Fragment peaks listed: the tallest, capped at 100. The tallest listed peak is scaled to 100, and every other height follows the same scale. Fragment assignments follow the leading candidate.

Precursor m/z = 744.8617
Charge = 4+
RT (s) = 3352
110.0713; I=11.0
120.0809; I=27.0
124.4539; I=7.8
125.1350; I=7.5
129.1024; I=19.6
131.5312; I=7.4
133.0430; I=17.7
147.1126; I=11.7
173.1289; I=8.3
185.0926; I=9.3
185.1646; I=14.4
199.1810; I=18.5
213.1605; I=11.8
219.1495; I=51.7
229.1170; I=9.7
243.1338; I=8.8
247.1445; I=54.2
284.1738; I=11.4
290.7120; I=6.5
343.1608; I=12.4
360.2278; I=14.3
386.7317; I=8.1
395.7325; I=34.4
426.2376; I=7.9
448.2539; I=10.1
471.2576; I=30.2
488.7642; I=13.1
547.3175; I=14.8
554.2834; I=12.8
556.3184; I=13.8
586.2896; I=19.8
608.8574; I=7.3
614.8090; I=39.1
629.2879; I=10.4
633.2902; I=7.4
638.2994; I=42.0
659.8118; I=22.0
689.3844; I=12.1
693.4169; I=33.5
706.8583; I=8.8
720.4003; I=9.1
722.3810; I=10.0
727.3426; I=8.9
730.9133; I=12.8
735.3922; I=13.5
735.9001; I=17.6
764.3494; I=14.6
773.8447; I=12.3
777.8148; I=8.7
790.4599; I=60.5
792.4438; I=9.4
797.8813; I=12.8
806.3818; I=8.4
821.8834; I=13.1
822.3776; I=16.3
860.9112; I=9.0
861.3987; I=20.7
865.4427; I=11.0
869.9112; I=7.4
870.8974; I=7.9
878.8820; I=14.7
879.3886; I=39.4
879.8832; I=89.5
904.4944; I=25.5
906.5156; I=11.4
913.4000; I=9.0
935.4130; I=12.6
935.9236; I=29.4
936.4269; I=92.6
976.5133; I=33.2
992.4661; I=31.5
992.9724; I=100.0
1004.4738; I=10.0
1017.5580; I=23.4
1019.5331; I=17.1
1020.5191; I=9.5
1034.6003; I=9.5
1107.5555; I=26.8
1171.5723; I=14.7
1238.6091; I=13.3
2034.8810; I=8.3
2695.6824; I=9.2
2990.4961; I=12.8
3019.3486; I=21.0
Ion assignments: 147.1126 [y1], 284.1738 [y2], 693.4169 [y7], 790.4599 [y8], 395.7325 [y8 2+], 904.4944 [y9], 1019.5331 [y10], 869.9112 [y16 2+], 935.4130 [y17 2+], 243.1338 [b2], 720.4003 [b6], 976.5133 [b9], 488.7642 [b9 2+], 1107.5555 [b10], 554.2834 [b10 2+], 1238.6091 [b11], 129.1024 [y1-H2O], 638.2994 [y12-NH3 2+], 860.9112 [y16-H2O 2+], 861.3987 [y16-NH3 2+], 343.1608 [internal-LDN], 110.0713 [immonium H], 133.0430 [immonium C(cam)]
Proposed peptides:
* LENIHLAGQMMQC(cam)SAC(cam)LDNPPAGALHK, high
Elemental formula: C124H202N38O39S4
Calculated monoisotopic mass: 2975.3874 Da
Error: +10.2 ppm
Share of listed intensity explained: 28%
Backbone bonds with an ion: 11 of 26
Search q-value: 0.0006
Measured neutral mass: 2975.418 Da
Order not fixed by the main ion series: L1-E2, N3-L6, A7-Q9, Q12-L17, P21-L25

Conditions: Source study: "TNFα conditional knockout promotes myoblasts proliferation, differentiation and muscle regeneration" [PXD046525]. Species of origin: Mus musculus. Sample details: material: primary myoblasts; genotype: floxed control (Tnf flox); time: 2 days differentiation; extract: nuclear protein fraction. Digestion protease: trypsin. Measured on Orbitrap Exploris 480 (HCD).